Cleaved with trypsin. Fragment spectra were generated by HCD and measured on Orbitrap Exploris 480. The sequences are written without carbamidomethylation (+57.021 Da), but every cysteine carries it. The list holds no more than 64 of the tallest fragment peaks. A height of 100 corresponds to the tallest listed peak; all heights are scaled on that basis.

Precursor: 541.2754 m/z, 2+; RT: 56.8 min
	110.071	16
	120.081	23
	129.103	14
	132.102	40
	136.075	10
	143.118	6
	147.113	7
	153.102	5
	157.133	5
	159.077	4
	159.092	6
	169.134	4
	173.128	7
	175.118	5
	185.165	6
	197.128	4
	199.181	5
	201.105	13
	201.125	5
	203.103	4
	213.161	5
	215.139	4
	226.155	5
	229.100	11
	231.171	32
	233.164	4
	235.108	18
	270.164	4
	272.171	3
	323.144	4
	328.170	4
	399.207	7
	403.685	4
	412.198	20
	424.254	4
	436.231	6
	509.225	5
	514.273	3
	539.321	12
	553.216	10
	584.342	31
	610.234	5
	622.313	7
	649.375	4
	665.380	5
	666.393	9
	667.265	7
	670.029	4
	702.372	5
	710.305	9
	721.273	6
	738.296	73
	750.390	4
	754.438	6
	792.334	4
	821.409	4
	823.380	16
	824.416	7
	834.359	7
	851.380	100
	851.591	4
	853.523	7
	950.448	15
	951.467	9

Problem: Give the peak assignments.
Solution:
y1 +L: 132.102
y2 +V: 231.171
y7: 666.393
b4: 553.216
b5 +G: 610.234
b6 +G: 667.265
b7 +A: 738.296
b8 +I: 851.380
b9 +V: 950.448
y2-H2O: 213.161
b7-NH3: 721.273
b8-NH3: 834.359
a7: 710.305
a8: 823.380
imm(H): 110.071
imm(W): 159.092

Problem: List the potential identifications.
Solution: NDWHGGAIVL
ID confidence: near certain, 99%
Not ruled out: none